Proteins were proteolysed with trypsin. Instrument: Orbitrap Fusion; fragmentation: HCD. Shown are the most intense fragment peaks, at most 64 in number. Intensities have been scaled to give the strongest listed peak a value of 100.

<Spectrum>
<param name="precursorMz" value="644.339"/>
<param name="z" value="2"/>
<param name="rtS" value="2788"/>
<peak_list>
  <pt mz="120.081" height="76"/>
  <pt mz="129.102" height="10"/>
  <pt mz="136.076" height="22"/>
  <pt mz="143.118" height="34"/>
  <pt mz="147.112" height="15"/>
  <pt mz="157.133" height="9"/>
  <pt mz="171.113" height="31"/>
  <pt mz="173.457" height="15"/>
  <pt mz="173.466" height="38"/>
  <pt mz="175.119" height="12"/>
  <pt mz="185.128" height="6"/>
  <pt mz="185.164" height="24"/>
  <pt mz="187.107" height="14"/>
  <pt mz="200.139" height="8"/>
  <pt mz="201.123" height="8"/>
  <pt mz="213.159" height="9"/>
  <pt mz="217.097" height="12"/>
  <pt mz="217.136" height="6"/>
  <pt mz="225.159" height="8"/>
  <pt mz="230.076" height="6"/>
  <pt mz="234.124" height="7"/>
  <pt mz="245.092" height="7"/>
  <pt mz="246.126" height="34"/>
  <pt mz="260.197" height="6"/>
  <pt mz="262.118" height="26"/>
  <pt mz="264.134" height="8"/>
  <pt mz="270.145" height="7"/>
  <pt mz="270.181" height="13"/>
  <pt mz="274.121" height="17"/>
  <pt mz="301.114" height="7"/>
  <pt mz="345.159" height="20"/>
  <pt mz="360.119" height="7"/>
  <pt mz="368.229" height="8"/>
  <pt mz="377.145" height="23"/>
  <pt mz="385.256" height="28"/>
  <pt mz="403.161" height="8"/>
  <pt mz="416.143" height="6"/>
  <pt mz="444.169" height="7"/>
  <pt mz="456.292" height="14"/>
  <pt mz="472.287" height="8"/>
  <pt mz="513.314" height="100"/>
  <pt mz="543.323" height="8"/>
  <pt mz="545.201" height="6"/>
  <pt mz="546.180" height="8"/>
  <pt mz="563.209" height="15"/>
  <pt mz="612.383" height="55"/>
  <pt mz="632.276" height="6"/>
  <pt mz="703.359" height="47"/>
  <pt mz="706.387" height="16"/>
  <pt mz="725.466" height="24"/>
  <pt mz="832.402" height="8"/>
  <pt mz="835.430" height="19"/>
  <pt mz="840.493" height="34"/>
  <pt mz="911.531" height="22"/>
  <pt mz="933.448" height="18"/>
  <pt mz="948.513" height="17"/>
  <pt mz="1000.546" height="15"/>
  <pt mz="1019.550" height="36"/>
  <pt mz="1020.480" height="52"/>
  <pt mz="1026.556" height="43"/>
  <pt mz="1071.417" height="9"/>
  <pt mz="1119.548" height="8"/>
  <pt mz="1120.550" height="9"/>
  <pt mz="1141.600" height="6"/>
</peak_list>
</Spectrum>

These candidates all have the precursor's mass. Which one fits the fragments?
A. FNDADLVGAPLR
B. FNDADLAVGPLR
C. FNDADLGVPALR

The answer is A, FNDADLVGAPLR. Matched b and y ions stand at 12 for A, 10 for B and 10 for C.

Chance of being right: 99%
Explained peaks: 120.081 -> imm. F | 175.119 -> y(1) | 185.164 -> internal-LV-CO | 213.159 -> internal-LV | 230.076 -> internal-ND | 234.124 -> a(2) | 245.092 -> b(2)-NH3 | 262.118 -> b(2) | 270.181 -> internal-LVG | 301.114 -> internal-NDA | 360.119 -> b(3)-NH3 | 368.229 -> y(3)-NH3 | 377.145 -> b(3) | 385.256 -> y(3) | 416.143 -> internal-NDAD | 456.292 -> y(4) | 513.314 -> y(5) | 545.201 -> b(5)-H2O | 546.180 -> b(5)-NH3 | 563.209 -> b(5) | 612.383 -> y(6) | 725.466 -> y(7) | 840.493 -> y(8) | 911.531 -> y(9) | 1026.556 -> y(10)